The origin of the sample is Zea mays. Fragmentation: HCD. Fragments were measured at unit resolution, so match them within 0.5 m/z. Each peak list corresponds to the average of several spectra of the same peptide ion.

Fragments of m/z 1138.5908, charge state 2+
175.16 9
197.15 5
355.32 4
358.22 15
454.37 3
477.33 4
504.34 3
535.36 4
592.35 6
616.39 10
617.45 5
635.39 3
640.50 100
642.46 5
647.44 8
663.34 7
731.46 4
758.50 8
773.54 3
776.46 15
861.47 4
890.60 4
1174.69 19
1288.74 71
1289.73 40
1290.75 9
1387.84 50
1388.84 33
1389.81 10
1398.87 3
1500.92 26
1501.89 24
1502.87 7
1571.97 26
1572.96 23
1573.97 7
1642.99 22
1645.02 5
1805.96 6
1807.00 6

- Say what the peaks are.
  y1 (175.16); y6 (640.50); y10 (1174.69); y11 (1288.74); y12 (1387.84); y13 (1500.92); y14 (1571.97); y15 (1642.99); y16 (1805.96); b3 (358.22); b7 (776.46); y3-H2O (355.32); b4-NH3 (454.37); b5-H2O (616.39); b7-H2O (758.50); a8 (861.47); b5-H2O M+1 (617.45); y11 M+1 (1289.73); y12 M+1 (1388.84); y13 M+1 (1501.89); y14 M+1 (1572.96); y16 M+1 (1807.00)

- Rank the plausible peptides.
  ELDLYAALVNC[Carbamidomethyl]FNLPGLPTR (prob. 99%)